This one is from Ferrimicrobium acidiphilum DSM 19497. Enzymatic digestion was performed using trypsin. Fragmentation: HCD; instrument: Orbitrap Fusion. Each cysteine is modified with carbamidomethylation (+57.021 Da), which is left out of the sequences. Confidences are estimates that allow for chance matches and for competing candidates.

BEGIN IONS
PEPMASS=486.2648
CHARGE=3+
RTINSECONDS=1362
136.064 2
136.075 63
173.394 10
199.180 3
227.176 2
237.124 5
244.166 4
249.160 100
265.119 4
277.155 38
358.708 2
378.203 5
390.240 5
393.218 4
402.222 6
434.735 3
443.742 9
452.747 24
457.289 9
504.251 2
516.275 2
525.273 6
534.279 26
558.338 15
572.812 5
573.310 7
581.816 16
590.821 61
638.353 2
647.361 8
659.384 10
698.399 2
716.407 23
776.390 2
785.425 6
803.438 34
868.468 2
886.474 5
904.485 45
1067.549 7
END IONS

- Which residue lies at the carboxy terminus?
  The residue is lysine (K).

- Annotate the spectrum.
  - y2, 244.166
- y4, 457.289
- y5, 558.338
- y6, 659.384
- y7, 716.407
- y7++, 358.708
- y8, 803.438
- y8++, 402.222
- y9, 904.485
- y9++, 452.747
- y10, 1067.549
- y10++, 534.279
- y11++, 590.821
- y12++, 647.361
- b2, 277.155
- b3, 390.240
- y7-H2O, 698.399
- y8-H2O, 785.425
- y8-H2O++, 393.218
- y9-H2O, 886.474
- y9-H2O++, 443.742
- y10-H2O++, 525.273
- y11-H2O++, 581.816
- y12-H2O++, 638.353
- a2, 249.160
- int. IL-CO, 199.180
- int. IL, 227.176
- int. YT-CO, 237.124
- int. YT, 265.119
- int. LYT, 378.203
- Y immonium, 136.075

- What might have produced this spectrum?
  YILYTSGTTGRPK
Estimated confidence: 99%
Not ruled out: n/a